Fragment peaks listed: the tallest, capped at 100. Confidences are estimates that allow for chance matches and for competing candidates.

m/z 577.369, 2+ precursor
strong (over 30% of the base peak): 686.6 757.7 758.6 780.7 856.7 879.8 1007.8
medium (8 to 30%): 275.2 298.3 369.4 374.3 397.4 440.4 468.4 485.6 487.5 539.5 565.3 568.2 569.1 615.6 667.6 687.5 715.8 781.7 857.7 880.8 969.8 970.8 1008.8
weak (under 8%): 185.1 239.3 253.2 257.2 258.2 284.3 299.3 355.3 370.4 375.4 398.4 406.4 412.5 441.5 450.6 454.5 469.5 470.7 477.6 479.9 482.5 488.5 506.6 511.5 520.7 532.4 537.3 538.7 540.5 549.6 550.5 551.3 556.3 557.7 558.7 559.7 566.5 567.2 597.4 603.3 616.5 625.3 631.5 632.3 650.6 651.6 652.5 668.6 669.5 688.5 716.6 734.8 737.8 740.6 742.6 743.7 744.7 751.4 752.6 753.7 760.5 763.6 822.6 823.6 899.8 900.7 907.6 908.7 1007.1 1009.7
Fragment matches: 275.2 [y2 +QK] | 374.3 [y3 +V] | 487.5 [y4 +L] | 615.6 [y5 +Q] | 686.6 [y6 +A] | 757.7 [y7 +A] | 856.7 [y8 +V] | 969.8 [y9 +L] | 485.6 [y9^2] | 298.3 [b3 +LAL] | 397.4 [b4 +V] | 468.4 [b5 +A] | 539.5 [b6 +A] | 667.6 [b7 +Q] | 780.7 [b8 +L] | 879.8 [b9 +V] | 1007.8 [b10 +Q] | 740.6 [y7-NH3] | 450.6 [b5-H2O] | 650.6 [b7-NH3] | 763.6 [b8-NH3] | 375.4 [y3 isotope] | 398.4 [b4 isotope] | 488.5 [y4 isotope] | 540.5 [b6 isotope] | 616.5 [y5 isotope] | 687.5 [y6 isotope] | 758.6 [y7 isotope] | 781.7 [b8 isotope] | 857.7 [y8 isotope] | 880.8 [b9 isotope] | 970.8 [y9 isotope] | 1008.8 [b10 isotope]
Match: LALVAAQLVQK
Estimated probability: 0.99
PTMs: none | Calculated mass: 1152.7230 Da | Explained intensity: 68% | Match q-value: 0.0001

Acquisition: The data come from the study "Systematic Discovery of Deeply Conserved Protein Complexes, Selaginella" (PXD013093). The analysed material came from Selaginella moellendorffii. The sample: run type: fraction series; material: green tissue; extract: native protein extract, size exclusion chromatography; fraction: SEC fraction 26. The digest was prepared with trypsin. The measurements were made on Orbitrap Fusion Lumos. Fragment masses are of low resolution, good to about 0.5 m/z.